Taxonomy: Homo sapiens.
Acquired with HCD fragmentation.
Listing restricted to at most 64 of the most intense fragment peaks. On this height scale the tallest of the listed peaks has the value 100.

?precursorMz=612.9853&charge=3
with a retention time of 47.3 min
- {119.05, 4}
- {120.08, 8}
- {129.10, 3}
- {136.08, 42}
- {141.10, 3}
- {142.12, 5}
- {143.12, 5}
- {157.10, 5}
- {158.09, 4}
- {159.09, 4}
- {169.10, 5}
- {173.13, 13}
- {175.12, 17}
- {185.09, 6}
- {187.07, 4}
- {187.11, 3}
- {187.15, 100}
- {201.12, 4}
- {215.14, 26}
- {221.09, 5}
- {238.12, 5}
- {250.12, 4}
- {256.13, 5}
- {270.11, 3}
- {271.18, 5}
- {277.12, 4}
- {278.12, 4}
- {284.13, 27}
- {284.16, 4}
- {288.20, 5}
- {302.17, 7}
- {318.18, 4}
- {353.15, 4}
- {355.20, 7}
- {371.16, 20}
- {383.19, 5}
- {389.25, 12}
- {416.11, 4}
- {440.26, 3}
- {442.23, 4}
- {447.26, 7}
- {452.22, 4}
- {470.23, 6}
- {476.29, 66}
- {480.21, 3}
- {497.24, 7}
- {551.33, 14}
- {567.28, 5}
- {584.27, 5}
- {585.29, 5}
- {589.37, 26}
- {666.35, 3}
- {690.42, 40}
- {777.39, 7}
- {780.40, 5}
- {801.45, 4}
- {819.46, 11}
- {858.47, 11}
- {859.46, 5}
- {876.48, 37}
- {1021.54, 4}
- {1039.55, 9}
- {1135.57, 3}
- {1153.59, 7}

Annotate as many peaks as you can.
175.12,y1 +R
288.20,y2 +L
389.25,y3 +T
476.29,y4 +S
589.37,y5 +L
690.42,y6 +T
819.46,y7 +E
876.48,y8 +G
1039.55,y9 +Y
1153.59,y10 +N
215.14,b2 +TI
302.17,b3 +S
585.29,b6 +PAD
158.09,y1-NH3
271.18,y2-NH3
801.45,y7-H2O
858.47,y8-H2O
859.46,y8-NH3
1021.54,y9-H2O
1135.57,y10-H2O
284.16,b3-H2O
567.28,b6-H2O
666.35,b7-H2O
780.40,b8-H2O
187.15,a2
141.10,internal PA-CO
157.10,internal SP-CO
169.10,internal PA
173.13,internal IS-CO
185.09,internal SP
187.07,internal AD
201.12,internal IS
221.09,internal YG
238.12,internal SPA-H2O
250.12,internal NY-CO
256.13,internal SPA
278.12,internal NY
284.13,internal PAD
371.16,internal SPAD
383.19,internal PADV
497.24,internal PADVN
136.08,immonium Y

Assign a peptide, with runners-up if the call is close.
{"TISPADVNYGETLSTLR": "high"}

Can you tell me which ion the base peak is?
Identity of m/z 187.15: a2 - the first 2 residues (TI), charge 1+, minus CO.

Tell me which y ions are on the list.
y1, y2, y3, y4, y5, y6, y7, y8, y9 and y10.